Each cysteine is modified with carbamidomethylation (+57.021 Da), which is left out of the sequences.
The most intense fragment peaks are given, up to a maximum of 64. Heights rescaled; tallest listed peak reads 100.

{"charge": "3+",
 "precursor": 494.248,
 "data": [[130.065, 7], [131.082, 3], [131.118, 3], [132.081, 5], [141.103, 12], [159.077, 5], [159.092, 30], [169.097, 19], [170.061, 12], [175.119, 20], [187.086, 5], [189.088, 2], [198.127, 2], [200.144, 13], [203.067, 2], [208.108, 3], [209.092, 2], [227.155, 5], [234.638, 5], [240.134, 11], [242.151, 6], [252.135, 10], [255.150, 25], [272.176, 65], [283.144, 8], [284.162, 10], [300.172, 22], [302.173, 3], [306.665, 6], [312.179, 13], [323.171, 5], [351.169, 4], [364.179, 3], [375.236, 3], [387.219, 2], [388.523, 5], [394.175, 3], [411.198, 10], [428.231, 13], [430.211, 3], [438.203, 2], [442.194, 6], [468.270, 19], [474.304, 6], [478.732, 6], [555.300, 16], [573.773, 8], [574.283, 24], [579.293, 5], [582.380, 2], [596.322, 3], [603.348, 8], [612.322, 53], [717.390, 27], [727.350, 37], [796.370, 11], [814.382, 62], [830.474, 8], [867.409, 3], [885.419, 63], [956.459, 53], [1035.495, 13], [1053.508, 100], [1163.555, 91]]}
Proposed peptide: WLQPAASDGSGVHR
Match confidence: confident, 99%
Mods: none; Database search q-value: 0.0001; Protein: Isocitrate dehydrogenase [NAD] subunit, mitochondrial (LOC113493780, A0A7E5VHB9); Observed mass: 1479.722 Da; Order not fixed by the main ion series: W1-L2, G11-V12
Fragment assignments: 131.082 = AS-CO internal; 141.103 = PA-CO internal; 159.077 = AS internal; 159.092 = immonium W; 169.097 = PA internal; 175.119 = y1; 203.067 = SD internal; 234.638 = y4^2; 240.134 = PAA internal; 242.151 = LQ internal; 272.176 = a2; 300.172 = b2; 306.665 = y6^2; 312.179 = y2; 364.179 = y7^2; 428.231 = b3; 442.194 = PAASD internal; 468.270 = y4; 478.732 = y10^2; 555.300 = y5; 579.293 = b5-NH3; 596.322 = b5; 612.322 = y6; 727.350 = y7; 796.370 = y8-H2O; 814.382 = y8; 867.409 = y9-H2O; 885.419 = y9; 956.459 = y10; 1035.495 = y11-H2O; 1053.508 = y11; 1163.555 = y12-H2O

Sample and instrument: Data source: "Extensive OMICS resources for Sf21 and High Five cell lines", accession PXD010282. Species in the dataset: Spodoptera frugiperda and Trichoplusia ni. Sample conditions: strain: High Five; material: cells; extract: tryptic peptides, high pH reversed-phase prefractionated; method: MaxQuant Andromeda peak list, HCD FTMS. Proteolysis was carried out with trypsin. The software merged each recognised isotope cluster into one peak at charge 1.